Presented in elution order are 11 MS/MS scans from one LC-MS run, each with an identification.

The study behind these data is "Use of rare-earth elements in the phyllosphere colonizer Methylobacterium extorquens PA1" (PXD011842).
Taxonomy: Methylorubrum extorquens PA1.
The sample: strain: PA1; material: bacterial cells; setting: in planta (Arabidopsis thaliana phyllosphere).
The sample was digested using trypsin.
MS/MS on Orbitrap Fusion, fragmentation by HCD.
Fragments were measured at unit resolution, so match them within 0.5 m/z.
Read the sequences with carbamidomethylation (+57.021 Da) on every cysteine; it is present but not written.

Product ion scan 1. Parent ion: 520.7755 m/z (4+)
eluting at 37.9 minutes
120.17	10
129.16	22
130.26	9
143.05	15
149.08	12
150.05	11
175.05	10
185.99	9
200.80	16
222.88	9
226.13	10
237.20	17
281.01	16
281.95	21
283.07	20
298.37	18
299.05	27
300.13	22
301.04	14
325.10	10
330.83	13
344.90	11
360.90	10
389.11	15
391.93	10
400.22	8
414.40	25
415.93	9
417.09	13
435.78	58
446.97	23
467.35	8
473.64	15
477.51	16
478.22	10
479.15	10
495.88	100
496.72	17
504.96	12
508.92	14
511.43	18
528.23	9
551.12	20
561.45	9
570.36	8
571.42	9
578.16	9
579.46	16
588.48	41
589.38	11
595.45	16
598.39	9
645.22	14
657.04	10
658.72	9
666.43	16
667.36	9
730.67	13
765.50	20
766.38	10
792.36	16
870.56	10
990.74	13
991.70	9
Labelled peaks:
m/z 595.45: y4
m/z 666.43: y5
m/z 765.50: y6
m/z 990.74: y8
m/z 495.88: y8^2
m/z 588.48: y10^2
m/z 645.22: y11^2
m/z 792.36: b7
m/z 658.72: b12^2
m/z 129.16: y1-18
m/z 237.20: a2
m/z 667.36: y5+i
m/z 766.38: y6+i
m/z 991.70: y8+i
Likeliest peptide: TYKVDANIGQPQVAYREK, 0.90
Modifications: none; Chemical formula: C92H146N26O29; Calculated monoisotopic mass: 2079.0749 Da; Backbone bonds with an ion: 6 of 17; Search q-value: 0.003; Observed mass: 2079.073 Da

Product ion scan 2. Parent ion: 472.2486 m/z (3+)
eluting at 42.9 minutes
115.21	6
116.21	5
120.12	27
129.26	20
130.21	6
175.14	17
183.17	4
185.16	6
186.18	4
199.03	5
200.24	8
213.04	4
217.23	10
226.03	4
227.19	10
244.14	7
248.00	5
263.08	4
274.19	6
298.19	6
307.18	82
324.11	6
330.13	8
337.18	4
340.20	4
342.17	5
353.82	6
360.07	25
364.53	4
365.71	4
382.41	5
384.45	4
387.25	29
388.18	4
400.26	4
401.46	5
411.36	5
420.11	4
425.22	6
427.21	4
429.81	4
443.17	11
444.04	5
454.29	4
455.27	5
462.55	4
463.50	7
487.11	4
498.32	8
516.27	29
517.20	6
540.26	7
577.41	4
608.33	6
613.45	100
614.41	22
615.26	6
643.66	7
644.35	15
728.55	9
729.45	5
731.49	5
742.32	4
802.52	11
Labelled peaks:
m/z 175.14: y1
m/z 274.19: y2
m/z 387.25: y3
m/z 516.27: y4
m/z 613.45: y5
m/z 307.18: y5^2
m/z 728.55: y6
m/z 608.33: y10^2
m/z 200.24: b2
m/z 443.17: b4
m/z 540.26: b5
m/z 802.52: b7
m/z 120.12: imm. F
m/z 388.18: y3+i
m/z 517.20: y4+i
m/z 614.41: y5+i
m/z 729.45: y6+i
Likeliest peptide: AKNEPFDPELVR, 0.99
Modifications: none; Chemical formula: C63H99N17O20; Calculated monoisotopic mass: 1413.7252 Da; Backbone bonds with an ion: 9 of 11; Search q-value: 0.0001; Observed mass: 1413.724 Da

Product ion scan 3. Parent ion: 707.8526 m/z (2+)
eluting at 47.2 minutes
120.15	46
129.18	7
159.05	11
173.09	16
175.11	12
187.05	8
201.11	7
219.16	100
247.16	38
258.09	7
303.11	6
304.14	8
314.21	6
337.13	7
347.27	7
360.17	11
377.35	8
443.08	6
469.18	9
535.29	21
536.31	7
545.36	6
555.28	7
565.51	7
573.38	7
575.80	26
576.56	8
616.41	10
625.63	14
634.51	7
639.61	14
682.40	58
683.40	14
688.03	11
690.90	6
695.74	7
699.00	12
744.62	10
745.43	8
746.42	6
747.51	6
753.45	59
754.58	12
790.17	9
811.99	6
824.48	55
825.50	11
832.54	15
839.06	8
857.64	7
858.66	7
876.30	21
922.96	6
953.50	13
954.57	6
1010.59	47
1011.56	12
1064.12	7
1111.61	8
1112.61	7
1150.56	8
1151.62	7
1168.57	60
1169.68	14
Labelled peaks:
m/z 175.11: y1
m/z 347.27: y3
m/z 535.29: y5
m/z 682.40: y6
m/z 753.45: y7
m/z 824.48: y8
m/z 953.50: y9
m/z 1010.59: y10
m/z 1168.57: y12
m/z 247.16: b2
m/z 304.14: b3
m/z 258.09: y2-18
m/z 1150.56: y12-18
m/z 575.80: y12-18^2
m/z 573.38: b6-18
m/z 219.16: a2
m/z 377.35: y7^2 or a4
m/z 699.00: precursor-18^2
m/z 536.31: y5+i
m/z 683.40: y6+i
m/z 754.58: y7+i
m/z 825.50: y8+i
m/z 954.57: y9+i
m/z 1011.56: y10+i
m/z 1169.68: y12+i
Likeliest peptide: FVGTGEAAFSTATR, 0.99
Modifications: none; Chemical formula: C62H95N17O21; Calculated monoisotopic mass: 1413.6888 Da; Backbone bonds with an ion: 10 of 13; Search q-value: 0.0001; Observed mass: 1413.691 Da

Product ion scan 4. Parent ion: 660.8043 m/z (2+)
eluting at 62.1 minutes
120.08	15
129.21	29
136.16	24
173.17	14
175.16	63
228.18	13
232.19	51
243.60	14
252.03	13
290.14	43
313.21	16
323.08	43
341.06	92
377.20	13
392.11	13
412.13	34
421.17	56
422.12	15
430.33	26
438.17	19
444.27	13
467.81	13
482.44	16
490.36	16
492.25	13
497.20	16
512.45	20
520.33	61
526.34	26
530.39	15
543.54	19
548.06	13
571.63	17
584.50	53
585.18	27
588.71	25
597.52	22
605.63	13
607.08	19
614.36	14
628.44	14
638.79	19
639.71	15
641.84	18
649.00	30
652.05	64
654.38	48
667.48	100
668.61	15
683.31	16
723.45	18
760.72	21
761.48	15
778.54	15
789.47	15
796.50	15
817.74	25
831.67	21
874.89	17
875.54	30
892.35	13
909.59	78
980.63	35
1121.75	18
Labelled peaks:
m/z 175.16: y1
m/z 290.14: y2
m/z 421.17: y3
m/z 520.33: y4
m/z 667.48: y5
m/z 909.59: y7
m/z 980.63: y8
m/z 605.63: y11^2
m/z 341.06: b4
m/z 412.13: b5
m/z 526.34: b6
m/z 654.38: b7
m/z 252.03: b3-18
m/z 323.08: b4-18
m/z 313.21: a4
m/z 652.05: precursor-18^2
m/z 120.08: imm. F
m/z 422.12: y3+i
m/z 668.61: y5+i
Likeliest peptide: (-17.03)-QASAANQFVMDR, 0.99
Modifications: cyclisation to pyroglutamate on the N-terminus; Chemical formula: C55H85N17O19S; Calculated monoisotopic mass: 1319.5928 Da; Backbone bonds with an ion: 9 of 11; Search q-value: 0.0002; Observed mass: 1319.594 Da

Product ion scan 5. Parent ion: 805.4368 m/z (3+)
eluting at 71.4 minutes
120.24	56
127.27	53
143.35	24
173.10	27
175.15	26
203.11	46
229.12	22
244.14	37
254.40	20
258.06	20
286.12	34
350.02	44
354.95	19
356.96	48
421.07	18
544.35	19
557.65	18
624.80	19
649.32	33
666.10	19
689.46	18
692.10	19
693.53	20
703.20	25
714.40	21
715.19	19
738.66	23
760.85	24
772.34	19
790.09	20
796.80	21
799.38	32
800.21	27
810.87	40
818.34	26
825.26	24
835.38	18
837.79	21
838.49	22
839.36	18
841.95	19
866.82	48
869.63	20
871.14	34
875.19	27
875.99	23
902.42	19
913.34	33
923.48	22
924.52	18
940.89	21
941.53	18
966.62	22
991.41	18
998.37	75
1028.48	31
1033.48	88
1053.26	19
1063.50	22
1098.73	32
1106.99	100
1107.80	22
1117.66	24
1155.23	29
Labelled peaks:
m/z 244.14: y2
m/z 356.96: y3
m/z 1028.48: y9
m/z 760.85: y13^2
m/z 875.19: y16^2
m/z 940.89: y17^2
m/z 1033.48: y19^2
m/z 1106.99: y20^2
m/z 203.11: b2
m/z 350.02: b3
m/z 421.07: b4
m/z 666.10: b6
m/z 991.41: b10-17
m/z 799.38: precursor-18^3
m/z 120.24: imm. F
Likeliest peptide: AMFANMSAALIKHEQIVTTLPK, 0.90
Modifications: none; Chemical formula: C108H180N28O30S2; Calculated monoisotopic mass: 2413.2862 Da; Backbone bonds with an ion: 9 of 21; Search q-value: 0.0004; Observed mass: 2413.289 Da

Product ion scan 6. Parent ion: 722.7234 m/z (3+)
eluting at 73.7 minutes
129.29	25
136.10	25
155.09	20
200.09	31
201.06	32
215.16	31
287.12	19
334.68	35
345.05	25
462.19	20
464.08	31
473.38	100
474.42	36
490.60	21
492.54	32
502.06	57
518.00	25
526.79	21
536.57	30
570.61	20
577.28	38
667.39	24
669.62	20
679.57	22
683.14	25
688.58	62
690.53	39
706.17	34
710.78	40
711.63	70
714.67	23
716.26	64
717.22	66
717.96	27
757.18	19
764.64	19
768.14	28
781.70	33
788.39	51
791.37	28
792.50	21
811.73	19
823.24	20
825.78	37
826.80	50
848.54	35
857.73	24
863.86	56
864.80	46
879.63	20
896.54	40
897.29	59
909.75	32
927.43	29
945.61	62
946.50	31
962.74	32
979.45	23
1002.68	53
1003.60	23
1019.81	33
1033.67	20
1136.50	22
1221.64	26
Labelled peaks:
m/z 462.19: y4
m/z 577.28: y5
m/z 690.53: y6
m/z 791.37: y7
m/z 848.54: y8
m/z 945.61: y9
m/z 473.38: y9^2
m/z 1002.68: y10
m/z 502.06: y10^2
m/z 927.43: y18^2
m/z 962.74: y19^2
m/z 1221.64: b12
m/z 688.58: b14^2
m/z 896.54: b18^2
m/z 1033.67: b10-18
m/z 679.57: b14-18^2
m/z 215.16: a2
m/z 946.50: y9+i
m/z 1003.60: y10+i
Likeliest peptide: EIAPNRLADALGPGTLDSLSR, 0.99
Modifications: none; Chemical formula: C92H156N28O32; Calculated monoisotopic mass: 2165.1440 Da; Backbone bonds with an ion: 10 of 20; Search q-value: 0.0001; Observed mass: 2165.148 Da

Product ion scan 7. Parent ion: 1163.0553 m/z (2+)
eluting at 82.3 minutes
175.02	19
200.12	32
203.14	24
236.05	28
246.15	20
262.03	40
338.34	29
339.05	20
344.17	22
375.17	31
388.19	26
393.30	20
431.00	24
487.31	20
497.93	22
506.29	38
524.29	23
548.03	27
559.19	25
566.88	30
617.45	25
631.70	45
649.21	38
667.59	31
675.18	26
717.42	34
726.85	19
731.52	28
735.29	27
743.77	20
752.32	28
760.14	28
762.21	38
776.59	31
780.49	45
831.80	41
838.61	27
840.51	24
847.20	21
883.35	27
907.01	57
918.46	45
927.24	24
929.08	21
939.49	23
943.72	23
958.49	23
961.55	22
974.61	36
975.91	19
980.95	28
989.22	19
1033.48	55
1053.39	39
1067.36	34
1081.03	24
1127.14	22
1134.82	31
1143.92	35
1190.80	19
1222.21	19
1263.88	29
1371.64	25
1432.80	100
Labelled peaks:
m/z 262.03: y2
m/z 375.17: y3
m/z 617.45: y5
m/z 831.80: y7
m/z 918.46: y8
m/z 1033.48: y9
m/z 1134.82: y10
m/z 631.70: y11^2
m/z 1432.80: y13
m/z 203.14: b2
m/z 780.49: b7
m/z 649.21: b6-18
m/z 246.15: a3
m/z 524.29: a5
m/z 752.32: a7
m/z 175.02: y1 or a2
Likeliest peptide: AMADYDLIGLQTDSDVQNLSR, 0.99
Modifications: none; Chemical formula: C97H157N27O37S; Calculated monoisotopic mass: 2324.0954 Da; Backbone bonds with an ion: 11 of 20; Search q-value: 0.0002; Observed mass: 2324.096 Da

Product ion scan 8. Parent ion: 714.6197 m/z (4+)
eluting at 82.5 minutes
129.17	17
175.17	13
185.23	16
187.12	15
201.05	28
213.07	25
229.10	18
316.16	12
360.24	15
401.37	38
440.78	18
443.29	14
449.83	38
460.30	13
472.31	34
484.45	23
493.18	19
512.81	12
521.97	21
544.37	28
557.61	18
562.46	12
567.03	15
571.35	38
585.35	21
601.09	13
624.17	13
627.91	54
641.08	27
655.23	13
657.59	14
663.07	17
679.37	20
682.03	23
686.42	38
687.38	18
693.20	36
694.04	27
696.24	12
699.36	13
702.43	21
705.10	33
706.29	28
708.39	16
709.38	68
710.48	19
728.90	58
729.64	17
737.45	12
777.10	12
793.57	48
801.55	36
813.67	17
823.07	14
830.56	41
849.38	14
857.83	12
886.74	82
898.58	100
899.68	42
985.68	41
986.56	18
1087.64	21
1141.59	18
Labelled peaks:
m/z 175.17: y1
m/z 401.37: y3
m/z 472.31: y4
m/z 585.35: y5
m/z 686.42: y6
m/z 801.55: y7
m/z 898.58: y8
m/z 449.83: y8^2
m/z 985.68: y9
m/z 702.43: b5
m/z 830.56: b6
m/z 521.97: b8^2
m/z 627.91: b10^2
m/z 728.90: b12^2
m/z 793.57: b13^2
m/z 886.74: b15^2
m/z 360.24: a3
m/z 571.35: b9^2 or y11^2
m/z 857.83: b14^2 or y16^2
m/z 1141.59: b9 or y11
m/z 687.38: y6+i
m/z 899.68: y8+i
m/z 986.56: y9+i
Likeliest peptide: IHHQWQPDVLMAEEGVSPDTLALLR, 0.99
Modifications: none; Chemical formula: C127H199N35O38S; Calculated monoisotopic mass: 2854.4436 Da; Backbone bonds with an ion: 15 of 24; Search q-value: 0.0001; Observed mass: 2854.450 Da

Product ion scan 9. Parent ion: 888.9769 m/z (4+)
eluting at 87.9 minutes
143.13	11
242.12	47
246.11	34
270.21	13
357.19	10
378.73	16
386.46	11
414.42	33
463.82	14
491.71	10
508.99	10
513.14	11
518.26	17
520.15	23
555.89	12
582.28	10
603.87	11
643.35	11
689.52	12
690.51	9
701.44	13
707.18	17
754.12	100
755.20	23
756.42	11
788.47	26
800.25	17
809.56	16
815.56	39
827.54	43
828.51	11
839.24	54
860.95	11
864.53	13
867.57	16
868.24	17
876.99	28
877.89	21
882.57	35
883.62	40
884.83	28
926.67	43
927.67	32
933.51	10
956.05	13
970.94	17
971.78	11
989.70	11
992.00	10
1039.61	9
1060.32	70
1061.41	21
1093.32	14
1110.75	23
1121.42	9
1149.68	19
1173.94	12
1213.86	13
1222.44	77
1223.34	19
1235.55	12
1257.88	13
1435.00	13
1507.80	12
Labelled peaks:
m/z 246.11: y2
m/z 689.52: y6
m/z 788.47: y7
m/z 867.57: y15^2
m/z 1060.32: y18^2
m/z 707.18: y18^3
m/z 1173.94: y20^2
m/z 1222.44: y21^2
m/z 815.56: y21^3
m/z 1257.88: y22^2
m/z 839.24: y22^3
m/z 933.51: y25^3
m/z 970.94: y26^3
m/z 643.35: b6
m/z 378.73: b7^2
m/z 827.54: b8
m/z 414.42: b8^2
m/z 926.67: b9
m/z 463.82: b9^2
m/z 1039.61: b10
m/z 1110.75: b11
m/z 555.89: b11^2
m/z 1435.00: b14
m/z 828.51: b8+i
m/z 927.67: b9+i
Likeliest peptide: HGFTSLLAVIAPNLPCKPNTLMFNKVTINDAR, 0.90
Modifications: only the fixed ones; Chemical formula: C159H258N44O44S2; Calculated monoisotopic mass: 3551.8745 Da; Backbone bonds with an ion: 12 of 31; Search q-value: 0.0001; Observed mass: 3551.878 Da

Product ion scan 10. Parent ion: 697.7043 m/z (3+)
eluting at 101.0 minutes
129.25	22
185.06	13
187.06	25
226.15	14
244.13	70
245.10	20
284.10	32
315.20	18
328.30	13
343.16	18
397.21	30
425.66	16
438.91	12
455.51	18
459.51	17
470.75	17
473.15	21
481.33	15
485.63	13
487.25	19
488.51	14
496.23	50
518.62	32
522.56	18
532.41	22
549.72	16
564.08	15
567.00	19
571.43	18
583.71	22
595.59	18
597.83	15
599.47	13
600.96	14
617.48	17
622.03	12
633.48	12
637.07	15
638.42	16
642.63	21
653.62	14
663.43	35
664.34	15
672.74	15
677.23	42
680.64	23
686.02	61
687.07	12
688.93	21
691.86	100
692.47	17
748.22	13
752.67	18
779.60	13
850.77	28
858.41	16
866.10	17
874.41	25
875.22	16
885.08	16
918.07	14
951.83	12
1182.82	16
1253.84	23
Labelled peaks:
m/z 496.23: y4
m/z 595.59: y5
m/z 779.60: y7
m/z 850.77: y8
m/z 1182.82: y11
m/z 1253.84: y12
m/z 677.23: y13^2
m/z 187.06: b2
m/z 244.13: b3
m/z 343.16: b4
m/z 455.51: b10^2
m/z 692.47: b15^2
m/z 226.15: b3-18
m/z 315.20: a4
m/z 691.86: precursor-18^3
Likeliest peptide: DAGVPDALVANAFAAIVPHSR, 0.99
Modifications: none; Chemical formula: C93H147N27O28; Calculated monoisotopic mass: 2090.0909 Da; Backbone bonds with an ion: 11 of 20; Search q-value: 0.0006; Observed mass: 2090.091 Da

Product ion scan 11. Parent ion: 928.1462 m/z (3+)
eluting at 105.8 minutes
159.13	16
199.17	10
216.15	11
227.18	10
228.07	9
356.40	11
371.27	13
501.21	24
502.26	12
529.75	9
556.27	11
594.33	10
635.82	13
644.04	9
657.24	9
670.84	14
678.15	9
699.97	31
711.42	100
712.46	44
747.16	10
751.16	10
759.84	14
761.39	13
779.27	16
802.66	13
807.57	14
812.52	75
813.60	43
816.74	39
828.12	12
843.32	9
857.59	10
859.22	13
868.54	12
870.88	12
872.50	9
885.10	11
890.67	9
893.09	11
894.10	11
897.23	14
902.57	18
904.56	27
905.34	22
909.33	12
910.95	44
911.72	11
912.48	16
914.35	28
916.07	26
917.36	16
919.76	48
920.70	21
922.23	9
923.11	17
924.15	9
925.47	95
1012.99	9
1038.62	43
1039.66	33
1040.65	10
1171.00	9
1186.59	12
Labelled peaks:
m/z 501.21: y5
m/z 711.42: y7
m/z 356.40: y7^2
m/z 812.52: y8
m/z 925.47: y9
m/z 1038.62: y10
m/z 371.27: b3
m/z 872.50: b7
m/z 1186.59: b9
m/z 816.74: b14^2
m/z 807.57: b14-18^2
m/z 922.23: precursor-18^3
m/z 159.13: imm. W
m/z 712.46: y7+i
m/z 813.60: y8+i
m/z 1039.66: y10+i
Likeliest peptide: CPIVDTWWQTETGGILITPLPGATR, 0.90
Modifications: only the fixed ones; Chemical formula: C126H196N32O37S; Calculated monoisotopic mass: 2781.4160 Da; Backbone bonds with an ion: 9 of 24; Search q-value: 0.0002; Observed mass: 2781.417 Da